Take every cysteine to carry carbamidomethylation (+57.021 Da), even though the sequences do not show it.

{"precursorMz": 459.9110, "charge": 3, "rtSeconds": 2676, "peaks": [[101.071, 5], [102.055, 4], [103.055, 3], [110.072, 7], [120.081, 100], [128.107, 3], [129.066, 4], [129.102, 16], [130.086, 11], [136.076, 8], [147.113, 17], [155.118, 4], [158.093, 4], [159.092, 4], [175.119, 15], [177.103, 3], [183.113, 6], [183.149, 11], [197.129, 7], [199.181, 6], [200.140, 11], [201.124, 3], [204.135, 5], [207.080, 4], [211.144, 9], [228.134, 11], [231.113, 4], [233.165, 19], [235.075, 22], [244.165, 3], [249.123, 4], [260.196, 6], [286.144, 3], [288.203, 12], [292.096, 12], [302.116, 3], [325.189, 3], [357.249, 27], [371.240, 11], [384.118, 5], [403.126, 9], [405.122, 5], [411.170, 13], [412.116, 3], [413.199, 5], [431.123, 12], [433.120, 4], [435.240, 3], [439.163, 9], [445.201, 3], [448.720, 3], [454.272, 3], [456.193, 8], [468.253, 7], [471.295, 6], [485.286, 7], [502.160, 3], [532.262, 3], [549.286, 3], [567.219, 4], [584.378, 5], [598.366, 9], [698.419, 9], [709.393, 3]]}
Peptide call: M(ox)SGFQINLNPLK
ID confidence: almost certain, 99%
Mods: oxidation on M1
Formula: C61H100N16O18S
Share of listed intensity explained: 56%
Backbone bonds with an ion: 10 of 11
Residues whose order the peaks leave open: M1-S2
Fragment ions: 101.07 [imm(Q)] | 120.08 [imm(F)] | 129.10 [y1-18] | 130.09 [y1-17] | 147.11 [y1] | 183.15 [internal-PL-28] | 200.14 [internal-IN-28] | 207.08 [a2] | 211.14 [internal-PL] | 228.13 [internal-IN] | 235.08 [b2] | 260.20 [y2] | 292.10 [b3] | 325.19 [internal-LNP] | 357.25 [y3] | 411.17 [a4] | 439.16 [b4] | 471.30 [y4] | 567.22 [b5] | 584.38 [y5] | 698.42 [y6]

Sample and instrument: The biological source of the sample is Homo sapiens. The proteins were cleaved with trypsin. Fragmented by HCD.